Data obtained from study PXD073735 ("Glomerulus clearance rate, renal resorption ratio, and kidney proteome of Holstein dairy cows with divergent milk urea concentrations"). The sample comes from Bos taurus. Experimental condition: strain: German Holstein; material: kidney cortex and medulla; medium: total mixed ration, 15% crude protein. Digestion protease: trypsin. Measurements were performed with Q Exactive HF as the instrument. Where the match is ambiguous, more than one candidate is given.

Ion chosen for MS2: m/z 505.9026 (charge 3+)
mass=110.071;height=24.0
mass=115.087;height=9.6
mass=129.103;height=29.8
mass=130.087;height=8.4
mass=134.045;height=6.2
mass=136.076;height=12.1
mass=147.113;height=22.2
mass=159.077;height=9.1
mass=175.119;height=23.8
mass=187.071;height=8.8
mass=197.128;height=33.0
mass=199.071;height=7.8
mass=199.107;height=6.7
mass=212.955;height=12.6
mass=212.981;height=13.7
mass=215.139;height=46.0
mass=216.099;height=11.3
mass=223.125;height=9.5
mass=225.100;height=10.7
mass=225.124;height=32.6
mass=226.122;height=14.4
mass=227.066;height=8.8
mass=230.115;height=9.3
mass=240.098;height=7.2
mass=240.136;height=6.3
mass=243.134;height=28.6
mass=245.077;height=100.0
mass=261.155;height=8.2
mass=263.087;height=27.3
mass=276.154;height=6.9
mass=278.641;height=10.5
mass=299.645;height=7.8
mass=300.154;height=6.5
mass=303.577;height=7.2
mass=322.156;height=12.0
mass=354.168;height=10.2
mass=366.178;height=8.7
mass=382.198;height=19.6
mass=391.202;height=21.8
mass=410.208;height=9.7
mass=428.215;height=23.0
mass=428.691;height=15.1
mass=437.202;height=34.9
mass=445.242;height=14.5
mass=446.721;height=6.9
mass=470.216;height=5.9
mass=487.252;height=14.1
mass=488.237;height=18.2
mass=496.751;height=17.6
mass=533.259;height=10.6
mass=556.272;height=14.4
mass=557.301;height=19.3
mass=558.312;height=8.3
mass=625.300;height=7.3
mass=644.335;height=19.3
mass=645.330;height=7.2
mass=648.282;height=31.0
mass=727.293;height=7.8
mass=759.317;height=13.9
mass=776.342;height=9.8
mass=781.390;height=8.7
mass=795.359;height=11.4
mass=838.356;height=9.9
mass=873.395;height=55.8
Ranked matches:
  PTTQQSPQDEQEK	0.99
PTMs: none
Elemental formula: C61H98N18O27
Share of listed intensity explained: 30%
Bonds covered: 10 of 12
Protein: Vacuolar protein sorting-associated protein 35 (VPS35, Q2HJG5)
Residues: 2-14
Observed mass: 1514.686 Da
Residues whose order the peaks leave open: P1-T2, E10-Q11
Labelled peaks: y1-H2O at 129.10, y1-NH3 at 130.09, y1 at 147.11, b2 at 199.11, y2 at 276.15, b3 at 300.15, b4-H2O at 410.21, b4 at 428.22, y7-NH3^2 at 428.69, y7^2 at 437.20, y4 at 533.26, b5 at 556.27, b6-H2O at 625.30, y5 at 648.28, internal PQDEQE at 727.29, y6-NH3 at 759.32, y6 at 776.34, y7 at 873.40